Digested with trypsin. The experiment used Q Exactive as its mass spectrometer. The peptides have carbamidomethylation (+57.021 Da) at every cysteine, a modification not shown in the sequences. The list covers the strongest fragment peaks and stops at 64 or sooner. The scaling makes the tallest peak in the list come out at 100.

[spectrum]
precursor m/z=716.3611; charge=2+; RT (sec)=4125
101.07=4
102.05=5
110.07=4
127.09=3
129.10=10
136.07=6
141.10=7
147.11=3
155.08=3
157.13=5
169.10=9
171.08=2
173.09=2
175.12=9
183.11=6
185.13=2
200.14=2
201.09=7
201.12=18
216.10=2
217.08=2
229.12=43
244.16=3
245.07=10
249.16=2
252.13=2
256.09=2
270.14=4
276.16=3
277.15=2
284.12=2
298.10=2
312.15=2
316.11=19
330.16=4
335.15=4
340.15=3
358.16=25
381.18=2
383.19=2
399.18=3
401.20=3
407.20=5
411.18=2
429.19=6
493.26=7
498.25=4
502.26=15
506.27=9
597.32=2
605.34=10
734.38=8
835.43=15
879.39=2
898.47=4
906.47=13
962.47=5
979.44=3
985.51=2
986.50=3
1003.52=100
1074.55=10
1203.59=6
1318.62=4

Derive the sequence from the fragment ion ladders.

The precursor has m/z 716.3611 and charge 2+, which gives a neutral mass of 1430.708 Da.

The y ions, taken from the C-terminus, build up from water plus a proton (19.018):
y1 175.12: +156.10 = R
y2 276.16: +101.04 = T
y3 407.20: +131.04 = M
y4 506.27: +99.07 = V
y5 605.34: +99.07 = V
y6 734.38: +129.04 = E
y7 835.43: +101.05 = T
y8 906.47: +71.04 = A
y9 1003.52: +97.05 = P
y10 1074.55: +71.03 = A
y11 1203.59: +129.04 = E
y12 1318.62: +115.03 = D
How far from the last y ion to MH+? 113.09 = L/I

The b ions, taken from the N-terminus, build up from a proton (1.007):
b2 229.12: +228.11 = a gap that fits D + L/I, or E + V, or M + P (order open)
b3 358.16: +129.04 = E
b4 429.19: +71.03 = A

The matched peptide is LDEAPATEVVMTR, calculated mass 1430.708 Da. These steps cannot tell L from I.

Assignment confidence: 0.99
Ions assigned:
102.05 Imm-E
141.10 internal-AP-CO
155.08 internal-AT-H2O
169.10 internal-AP
173.09 internal-AT
175.12 y1
201.09 internal-EA
201.12 a2
217.08 internal-DE-CO
229.12 b2
245.07 internal-DE
252.13 internal-PAT-H2O
270.14 internal-PAT
276.16 y2
298.10 internal-DEA-H2O
316.11 internal-DEA
330.16 a3
340.15 b3-H2O
358.16 b3
399.18 internal-PATE
401.20 a4
407.20 y3
411.18 b4-H2O
429.19 b4
493.26 y9-H2O²⁺
498.25 internal-PATEV
502.26 y9²⁺
506.27 y4
597.32 internal-PATEVV
605.34 y5
734.38 y6
835.43 y7
906.47 y8
985.51 y9-H2O
1003.52 y9
1074.55 y10
1203.59 y11
1318.62 y12